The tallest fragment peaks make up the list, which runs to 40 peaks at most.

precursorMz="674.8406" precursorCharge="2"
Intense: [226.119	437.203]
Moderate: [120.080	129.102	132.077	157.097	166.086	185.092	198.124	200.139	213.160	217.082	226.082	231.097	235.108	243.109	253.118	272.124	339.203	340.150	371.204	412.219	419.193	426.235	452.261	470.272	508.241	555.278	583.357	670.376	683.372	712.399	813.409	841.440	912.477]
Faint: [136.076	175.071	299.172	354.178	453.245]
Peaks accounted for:
* 166.086 = y1 +F
* 253.118 = y2 +S
* 340.150 = y3 +S
* 437.203 = y4 +P
* 508.241 = y5 +A
* 243.109 = b2 +NQ
* 371.204 = b3 +K
* 470.272 = b4 +V
* 583.357 = b5 +I
* 712.399 = b6 +E
* 841.440 = b7 +E
* 912.477 = b8 +A
* 235.108 = y2-H2O
* 419.193 = y4-H2O
* 226.082 = b2-NH3
* 354.178 = b3-NH3
* 452.261 = b4-H2O
* 453.245 = b4-NH3
* 412.219 = b7-H2O^2
* 157.097 = int. PS-CO
* 175.071 = int. SS
* 185.092 = int. PS
* 213.160 = int. VI
* 272.124 = int. PSS
* 120.080 = imm. F
Best match: NQKVIEEAPSSF
Posterior probability: 99%
Modified residues: none; Formula: C59H93N15O21; Calculated mass: 1347.6670 Da; Explained intensity: 57%; Species: Caenorhabditis elegans; Specificity: one end was not made by the enzyme

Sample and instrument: The sample was obtained from Caenorhabditis elegans. The digesting enzyme was chymotrypsin.